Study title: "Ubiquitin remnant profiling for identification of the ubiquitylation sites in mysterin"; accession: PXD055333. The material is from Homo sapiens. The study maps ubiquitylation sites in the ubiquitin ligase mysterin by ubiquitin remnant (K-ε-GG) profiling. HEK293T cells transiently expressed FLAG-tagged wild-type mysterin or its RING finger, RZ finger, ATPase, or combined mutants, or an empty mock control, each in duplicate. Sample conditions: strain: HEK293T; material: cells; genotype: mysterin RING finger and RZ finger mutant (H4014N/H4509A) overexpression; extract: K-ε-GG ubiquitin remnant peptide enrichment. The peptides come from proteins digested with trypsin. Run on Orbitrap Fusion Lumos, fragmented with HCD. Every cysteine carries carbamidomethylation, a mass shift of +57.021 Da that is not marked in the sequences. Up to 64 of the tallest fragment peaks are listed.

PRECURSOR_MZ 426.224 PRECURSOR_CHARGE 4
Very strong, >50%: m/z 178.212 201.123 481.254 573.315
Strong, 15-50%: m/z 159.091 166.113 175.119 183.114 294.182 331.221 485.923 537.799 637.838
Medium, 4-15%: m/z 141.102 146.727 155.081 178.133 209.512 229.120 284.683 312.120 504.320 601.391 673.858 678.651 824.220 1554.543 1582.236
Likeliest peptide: DLQAEALCK[+114.0429]LDRR, probability 0.99
Modifications: a diglycine remnant of ubiquitin on K9
Matched intensity: 53%
Bond coverage: 7 of 12
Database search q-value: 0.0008
Protein match: BAG family molecular chaperone regulator 1 (BAG1, Q99933)
Location: 265-277
Taxon: Homo sapiens
Observed mass: 1700.867 Da
Identified fragments: 166.113 (y2^2); 175.119 (y1); 201.123 (a2); 229.120 (b2); 331.221 (y2); 481.254 (y6^2); 537.799 (y7^2); 573.315 (y8^2); 637.838 (y9^2)